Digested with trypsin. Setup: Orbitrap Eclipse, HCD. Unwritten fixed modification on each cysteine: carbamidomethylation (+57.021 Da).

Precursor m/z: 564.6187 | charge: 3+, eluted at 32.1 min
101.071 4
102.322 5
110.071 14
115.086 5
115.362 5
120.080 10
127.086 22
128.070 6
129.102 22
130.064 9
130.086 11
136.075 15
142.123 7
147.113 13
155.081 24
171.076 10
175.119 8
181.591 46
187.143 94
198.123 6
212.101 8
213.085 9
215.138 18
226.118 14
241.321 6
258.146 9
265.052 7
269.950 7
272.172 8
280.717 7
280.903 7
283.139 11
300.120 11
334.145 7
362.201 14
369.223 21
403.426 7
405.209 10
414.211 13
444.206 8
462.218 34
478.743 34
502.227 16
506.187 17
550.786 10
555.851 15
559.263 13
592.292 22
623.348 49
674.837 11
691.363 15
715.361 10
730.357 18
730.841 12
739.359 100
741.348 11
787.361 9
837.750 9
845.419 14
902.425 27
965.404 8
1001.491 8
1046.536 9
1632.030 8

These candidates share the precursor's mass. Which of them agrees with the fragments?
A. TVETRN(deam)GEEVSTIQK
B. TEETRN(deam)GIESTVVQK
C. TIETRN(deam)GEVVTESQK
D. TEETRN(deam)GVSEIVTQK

Option: C; peptide: TIETRN(deam)GEVVTESQK. Matches (b and y ions) = 1 for A, 2 for B, 10 for C and 1 for D.

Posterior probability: 90%
Peaks accounted for:
101.071 immonium Q
129.102 y1-H2O
130.086 y1-NH3
147.113 y1
187.143 a2
215.138 b2
258.146 y2-NH3
362.201 y3
502.227 internal-ETRN(deam)
550.786 b10^2
592.292 y5
674.837 y12^2
691.363 y6
730.357 y13-H2O^2
730.841 y13-NH3^2
739.359 y13^2
902.425 b8
1001.491 b9